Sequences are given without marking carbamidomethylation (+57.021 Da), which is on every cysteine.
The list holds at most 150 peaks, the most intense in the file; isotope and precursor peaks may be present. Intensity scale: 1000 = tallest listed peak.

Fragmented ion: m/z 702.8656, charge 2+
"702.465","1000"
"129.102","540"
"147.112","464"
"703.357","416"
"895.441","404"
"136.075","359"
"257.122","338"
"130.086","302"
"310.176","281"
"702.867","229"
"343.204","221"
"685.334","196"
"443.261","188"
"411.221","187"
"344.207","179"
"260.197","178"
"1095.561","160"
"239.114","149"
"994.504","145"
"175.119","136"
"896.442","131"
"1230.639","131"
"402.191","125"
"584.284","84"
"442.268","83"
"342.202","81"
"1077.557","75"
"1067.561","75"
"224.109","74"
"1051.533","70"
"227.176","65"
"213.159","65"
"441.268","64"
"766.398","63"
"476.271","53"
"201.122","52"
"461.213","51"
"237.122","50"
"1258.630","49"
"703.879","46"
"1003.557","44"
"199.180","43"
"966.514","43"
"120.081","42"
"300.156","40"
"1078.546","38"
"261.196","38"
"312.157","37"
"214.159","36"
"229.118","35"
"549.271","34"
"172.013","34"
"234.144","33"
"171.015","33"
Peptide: MNRPAPVEVTYK, probability 99%
Theoretical neutral mass: 1403.7231 Da; Precursor mass error: -4.6 ppm; Backbone bonds with an ion: 6 of 11; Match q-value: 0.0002; Protein: Protein tyrosine phosphatase type IVA 1 (Ptp4a1, Q63739); Residues: 4-15; Precursor neutral mass: 1403.717 Da; Order not shown by the fragments: M1-R3, P4-V7
Peak assignments: y1-H2O+ (129.102) | y1-NH3+ (130.086) | imm(Y) (136.075) | y1+ (147.112) | VT internal (201.122) | VE internal (229.118) | y2+ (310.176) | b3+ (402.191) | y3+ (411.221) | prec++ (702.867) | b7+ (766.398) | b8+ (895.441) | b8+ 13C (896.442) | a9+ (966.514) | b9+ (994.504) | y9+ (1003.557) | a10+ (1067.561) | b10-H2O+ (1077.557) | b10-NH3+ (1078.546) | b10+ (1095.561) | b11+ (1258.630)

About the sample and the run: The sample was sourced from Mus musculus. Proteolysis: trypsin. MS2 spectra: HCD, acquired on Q Exactive HF.